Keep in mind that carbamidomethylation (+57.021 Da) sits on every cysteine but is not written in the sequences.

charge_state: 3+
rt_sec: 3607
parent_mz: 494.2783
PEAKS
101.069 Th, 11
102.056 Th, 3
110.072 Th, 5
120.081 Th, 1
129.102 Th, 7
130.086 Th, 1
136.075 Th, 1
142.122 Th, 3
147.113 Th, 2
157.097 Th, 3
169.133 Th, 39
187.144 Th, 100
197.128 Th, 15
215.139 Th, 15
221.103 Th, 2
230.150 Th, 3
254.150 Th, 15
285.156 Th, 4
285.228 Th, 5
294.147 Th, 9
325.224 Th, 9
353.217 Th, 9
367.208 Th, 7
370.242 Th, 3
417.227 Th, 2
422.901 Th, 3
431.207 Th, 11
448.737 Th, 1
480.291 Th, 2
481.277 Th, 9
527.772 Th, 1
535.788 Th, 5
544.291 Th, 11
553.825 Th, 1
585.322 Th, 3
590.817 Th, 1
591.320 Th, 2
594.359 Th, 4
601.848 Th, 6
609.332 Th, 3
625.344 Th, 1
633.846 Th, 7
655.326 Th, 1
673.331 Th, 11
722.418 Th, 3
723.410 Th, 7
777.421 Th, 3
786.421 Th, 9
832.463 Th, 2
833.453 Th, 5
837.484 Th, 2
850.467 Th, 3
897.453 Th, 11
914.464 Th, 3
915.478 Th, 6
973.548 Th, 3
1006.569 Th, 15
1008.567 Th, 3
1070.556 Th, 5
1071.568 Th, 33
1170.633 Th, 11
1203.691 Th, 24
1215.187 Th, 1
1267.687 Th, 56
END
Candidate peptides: {"TLPVGVQLEIHM(ox)K": "very strong, 99%"}
Theoretical neutral mass: 1479.8119 Da
Precursor error: +0.8 ppm
Precursor neutral mass: 1479.813 Da
Ion assignments:
147.113,y(1)
294.147,y(2)
431.207,y(3)
544.291,y(4)
673.331,y(5)
786.421,y(6)
914.464,y(7)
1070.556,y(9)
535.788,y(9)^2
585.322,y(10)^2
633.846,y(11)^2
422.901,y(11)^3
215.139,b(2)
129.102,y(1)-H2O
130.086,y(1)-NH3
230.150,y(2)-CH4SO
367.208,y(3)-CH4SO
480.291,y(4)-CH4SO
609.332,y(5)-CH4SO
655.326,y(5)-H2O
722.418,y(6)-CH4SO
897.453,y(7)-NH3
448.737,y(7)-H2O^2
1006.569,y(9)-CH4SO
601.848,y(11)-CH4SO^2
625.344,y(11)-NH3^2
197.128,b(2)-H2O
1170.633,b(11)-NH3
187.144,a(2)
157.097,int(VG)
254.150,int(PVG)
285.156,int(GVQ)
353.217,int(PVGV)
481.277,int(PVGVQ)
594.359,int(PVGVQL)
102.056,Imm-E
110.072,Imm-H

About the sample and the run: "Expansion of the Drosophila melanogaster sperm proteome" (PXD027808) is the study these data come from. The sample originates from Drosophila melanogaster. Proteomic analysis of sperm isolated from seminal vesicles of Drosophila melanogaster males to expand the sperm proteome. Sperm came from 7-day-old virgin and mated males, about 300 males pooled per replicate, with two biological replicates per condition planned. The peptides result from digestion with trypsin. MS instrument: Q Exactive.